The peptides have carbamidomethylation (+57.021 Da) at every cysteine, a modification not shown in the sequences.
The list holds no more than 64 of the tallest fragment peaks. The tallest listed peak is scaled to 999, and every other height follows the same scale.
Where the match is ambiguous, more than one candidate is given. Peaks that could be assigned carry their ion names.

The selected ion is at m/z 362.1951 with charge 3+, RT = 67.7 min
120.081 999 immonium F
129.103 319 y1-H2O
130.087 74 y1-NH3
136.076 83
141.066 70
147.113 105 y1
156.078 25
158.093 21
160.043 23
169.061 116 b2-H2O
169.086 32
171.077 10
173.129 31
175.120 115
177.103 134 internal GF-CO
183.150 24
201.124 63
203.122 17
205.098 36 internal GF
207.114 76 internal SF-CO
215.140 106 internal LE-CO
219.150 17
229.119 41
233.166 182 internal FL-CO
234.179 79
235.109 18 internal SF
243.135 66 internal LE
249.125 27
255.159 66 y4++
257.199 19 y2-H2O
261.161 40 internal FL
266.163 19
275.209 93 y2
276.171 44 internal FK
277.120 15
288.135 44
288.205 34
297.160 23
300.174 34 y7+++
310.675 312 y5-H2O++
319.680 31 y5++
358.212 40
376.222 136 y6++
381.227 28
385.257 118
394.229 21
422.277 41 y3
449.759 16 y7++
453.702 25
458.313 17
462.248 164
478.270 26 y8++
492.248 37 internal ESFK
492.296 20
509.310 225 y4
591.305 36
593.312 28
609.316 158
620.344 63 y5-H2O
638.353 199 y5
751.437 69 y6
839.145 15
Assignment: EGFLESFKK
Certainty: near certain
Modified residues: none | Molecular formula: C51H77N11O15 | Theoretical neutral mass: 1083.5601 Da | Error: +3.1 ppm | Backbone bonds with an ion: 8 of 8 | Organism: Homo sapiens | Precursor neutral mass: 1083.563 Da

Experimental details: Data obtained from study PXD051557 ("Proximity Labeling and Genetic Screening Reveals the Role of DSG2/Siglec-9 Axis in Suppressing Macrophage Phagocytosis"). In terms of species, the sample is from Homo sapiens. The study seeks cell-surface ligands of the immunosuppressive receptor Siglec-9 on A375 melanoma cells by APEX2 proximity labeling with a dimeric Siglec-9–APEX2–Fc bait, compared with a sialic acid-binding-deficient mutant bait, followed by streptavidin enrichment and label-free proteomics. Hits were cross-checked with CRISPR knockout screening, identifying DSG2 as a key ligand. Experimental condition: strain: A375 melanoma cell line; material: cells; extract: streptavidin enrichment of biotinylated proteins. Proteins were subjected to digestion with trypsin. The peptide ions were fragmented by HCD; the mass spectrometer was Q Exactive.